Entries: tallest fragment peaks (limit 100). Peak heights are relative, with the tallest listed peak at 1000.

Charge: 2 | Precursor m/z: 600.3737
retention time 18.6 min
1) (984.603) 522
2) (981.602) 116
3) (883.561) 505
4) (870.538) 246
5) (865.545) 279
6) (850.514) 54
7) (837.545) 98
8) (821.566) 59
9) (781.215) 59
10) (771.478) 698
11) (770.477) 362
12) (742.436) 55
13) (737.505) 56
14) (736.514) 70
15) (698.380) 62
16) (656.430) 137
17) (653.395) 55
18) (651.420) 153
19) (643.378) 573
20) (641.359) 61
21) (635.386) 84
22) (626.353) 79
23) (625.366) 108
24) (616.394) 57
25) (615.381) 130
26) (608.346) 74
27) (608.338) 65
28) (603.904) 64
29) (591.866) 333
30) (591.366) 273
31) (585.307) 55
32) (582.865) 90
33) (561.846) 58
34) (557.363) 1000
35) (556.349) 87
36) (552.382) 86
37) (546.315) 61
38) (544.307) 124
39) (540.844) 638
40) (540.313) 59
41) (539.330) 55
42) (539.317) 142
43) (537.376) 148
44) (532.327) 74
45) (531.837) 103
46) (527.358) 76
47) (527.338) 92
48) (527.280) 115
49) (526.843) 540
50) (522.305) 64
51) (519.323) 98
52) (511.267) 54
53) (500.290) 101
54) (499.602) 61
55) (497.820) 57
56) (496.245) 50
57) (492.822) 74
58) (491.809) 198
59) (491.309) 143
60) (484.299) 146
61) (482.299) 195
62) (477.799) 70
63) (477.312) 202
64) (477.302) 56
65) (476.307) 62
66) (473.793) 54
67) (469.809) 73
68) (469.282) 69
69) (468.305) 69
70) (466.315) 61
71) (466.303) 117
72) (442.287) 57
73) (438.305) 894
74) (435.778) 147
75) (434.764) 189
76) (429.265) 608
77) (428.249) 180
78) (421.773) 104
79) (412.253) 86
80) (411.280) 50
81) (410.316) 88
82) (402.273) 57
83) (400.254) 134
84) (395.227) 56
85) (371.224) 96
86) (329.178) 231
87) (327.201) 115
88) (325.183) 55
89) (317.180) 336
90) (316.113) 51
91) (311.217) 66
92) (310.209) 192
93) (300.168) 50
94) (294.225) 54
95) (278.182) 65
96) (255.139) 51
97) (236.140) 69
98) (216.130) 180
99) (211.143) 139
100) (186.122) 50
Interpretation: SKTLNVKPLVT - 99%
Calculated monoisotopic mass: 1198.7285 Da
Intensity explained: 62%
Bond coverage: 9 of 10
Taxon: Mus musculus
Measured neutral mass: 1198.733 Da
Explained peaks: 211.143 internal PL | 310.209 internal PLV | 317.180 b3+ | 327.201 internal LNV | 329.178 internal TLN | 412.253 b4-H2O+ | 428.249 internal TLNV | 429.265 y4+ | 434.764 b8++ | 438.305 internal VKPL | 442.287 y8++ | 482.299 b9-H2O++ | 484.299 y9-NH3++ | 491.309 b9++ | 527.280 b5-NH3+ | 531.837 b10-H2O++ | 532.327 b10-NH3++ | 540.844 b10++ | 544.307 b5+ | 557.363 y5+ | 591.366 p-H2O++ | 591.866 p-NH3++ | 615.381 a6+ | 625.366 b6-H2O+ | 626.353 b6-NH3+ | 643.378 b6+ | 656.430 y6+ | 770.477 y7+ | 771.478 b7+ | 850.514 b8-H2O+ | 865.545 y8-H2O+ | 883.561 y8+ | 981.602 b9+ | 984.603 y9+

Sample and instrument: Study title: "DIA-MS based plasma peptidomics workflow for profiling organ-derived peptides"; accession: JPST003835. Organism: Mus musculus. Conditions of this sample: material: kidney; extract: endogenous peptide extract. Measurement was carried out with no protease digestion. These spectra were measured on timsTOF HT.